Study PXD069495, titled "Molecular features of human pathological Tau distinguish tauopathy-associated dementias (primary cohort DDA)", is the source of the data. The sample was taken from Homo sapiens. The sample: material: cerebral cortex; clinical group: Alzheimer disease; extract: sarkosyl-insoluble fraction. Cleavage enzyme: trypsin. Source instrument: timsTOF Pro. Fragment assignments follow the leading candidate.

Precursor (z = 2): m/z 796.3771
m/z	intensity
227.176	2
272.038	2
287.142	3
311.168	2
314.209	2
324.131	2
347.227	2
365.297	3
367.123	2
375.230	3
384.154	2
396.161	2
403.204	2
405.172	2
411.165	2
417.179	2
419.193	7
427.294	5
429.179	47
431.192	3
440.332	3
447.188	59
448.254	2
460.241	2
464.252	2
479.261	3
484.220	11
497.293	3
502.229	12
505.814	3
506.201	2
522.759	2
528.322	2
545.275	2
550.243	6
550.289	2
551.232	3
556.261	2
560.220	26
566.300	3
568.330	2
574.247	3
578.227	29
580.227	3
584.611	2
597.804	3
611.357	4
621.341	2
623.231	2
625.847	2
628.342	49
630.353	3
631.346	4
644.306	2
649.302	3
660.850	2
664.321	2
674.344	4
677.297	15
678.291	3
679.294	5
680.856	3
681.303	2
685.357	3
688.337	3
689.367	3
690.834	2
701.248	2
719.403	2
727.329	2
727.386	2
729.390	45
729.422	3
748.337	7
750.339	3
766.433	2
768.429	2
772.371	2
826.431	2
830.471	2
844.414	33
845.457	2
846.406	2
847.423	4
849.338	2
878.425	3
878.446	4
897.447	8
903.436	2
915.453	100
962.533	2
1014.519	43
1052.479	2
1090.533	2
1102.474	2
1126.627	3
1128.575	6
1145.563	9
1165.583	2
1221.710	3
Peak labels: {"403.204": "internal-TMVA", "417.179": "internal-MVAD", "419.193": "a(4)", "429.179": "b(4)-18", "447.188": "b(4)", "560.220": "b(5)-18", "578.227": "b(5)", "628.342": "y(5)", "649.302": "a(6)", "677.297": "b(6)", "688.337": "y(12)-18^2", "729.390": "y(6)", "748.337": "b(7)", "844.414": "y(7)", "897.447": "y(8)-18", "915.453": "y(8)", "1014.519": "y(9)", "1145.563": "y(10)"}
Putative peptide: (-17.03)-QSFTMVADTPENLR
Reliability: very likely
Calculated monoisotopic mass: 1590.7348 Da
Matched intensity: 68%
Taxon: Homo sapiens
Measured neutral mass: 1590.740 Da